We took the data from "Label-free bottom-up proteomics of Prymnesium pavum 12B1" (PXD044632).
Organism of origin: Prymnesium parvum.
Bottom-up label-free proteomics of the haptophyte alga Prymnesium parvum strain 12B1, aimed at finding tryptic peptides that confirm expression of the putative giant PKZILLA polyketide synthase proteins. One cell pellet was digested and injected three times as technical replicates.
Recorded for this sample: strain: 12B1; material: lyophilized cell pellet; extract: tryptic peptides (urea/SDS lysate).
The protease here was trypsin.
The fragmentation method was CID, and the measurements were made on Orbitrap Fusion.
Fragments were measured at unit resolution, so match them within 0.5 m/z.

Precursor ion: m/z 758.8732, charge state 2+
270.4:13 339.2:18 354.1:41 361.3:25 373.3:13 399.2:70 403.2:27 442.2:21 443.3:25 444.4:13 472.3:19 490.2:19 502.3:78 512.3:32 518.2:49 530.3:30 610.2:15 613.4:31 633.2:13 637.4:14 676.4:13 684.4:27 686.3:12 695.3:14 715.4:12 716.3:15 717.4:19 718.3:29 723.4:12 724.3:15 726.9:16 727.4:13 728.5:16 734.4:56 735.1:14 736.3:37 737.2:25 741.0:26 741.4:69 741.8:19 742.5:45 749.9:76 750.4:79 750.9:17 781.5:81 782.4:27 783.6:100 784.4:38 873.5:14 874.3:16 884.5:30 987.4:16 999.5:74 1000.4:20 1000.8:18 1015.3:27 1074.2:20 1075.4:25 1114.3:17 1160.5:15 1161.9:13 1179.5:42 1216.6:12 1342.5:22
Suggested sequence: AGM(+15.99)EIDTPALNVNR (99%)
Mods: oxidation on M3
Chemical formula: C62H105N19O23S
Theoretical neutral mass: 1515.7351 Da
Precursor error: -2.2 ppm
Cleavages seen: 7 of 13
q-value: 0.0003
Observed mass: 1515.732 Da
Order taken from the database: G2-I5, A9-L10, N11-N13
Peak identities:
270.4 13 unknown
339.2 18 unknown
354.1 41 unknown
361.3 25 unknown
373.3 13 unknown
399.2 70 unknown
403.2 27 unknown
442.2 21 unknown
443.3 25 unknown
444.4 13 unknown
472.3 19 unknown
490.2 19 a5
502.3 78 y4
512.3 32 unknown
518.2 49 b5
530.3 30 unknown
610.2 15 unknown
613.4 31 unknown
633.2 13 b6
637.4 14 unknown
676.4 13 unknown
684.4 27 unknown
686.3 12 y6
695.3 14 unknown
715.4 12 unknown
716.3 15 b7-H2O
717.4 19 unknown
718.3 29 unknown
723.4 12 y13 2+
724.3 15 unknown
726.9 16 unknown
727.4 13 unknown
728.5 16 unknown
734.4 56 b7
735.1 14 unknown
736.3 37 unknown
737.2 25 unknown
741.0 26 unknown
741.4 69 unknown
741.8 19 unknown
742.5 45 unknown
749.9 76 precursor-H2O 2+
750.4 79 unknown
750.9 17 unknown
781.5 81 unknown
782.4 27 unknown
783.6 100 y7
784.4 38 y7 isotope
873.5 14 unknown
874.3 16 unknown
884.5 30 y8
987.4 16 unknown
999.5 74 y9
1000.4 20 y9 isotope
1000.8 18 unknown
1015.3 27 b10
1074.2 20 unknown
1075.4 25 unknown
1114.3 17 unknown
1160.5 15 unknown
1161.9 13 unknown
1179.5 42 unknown
1216.6 12 unknown
1342.5 22 b13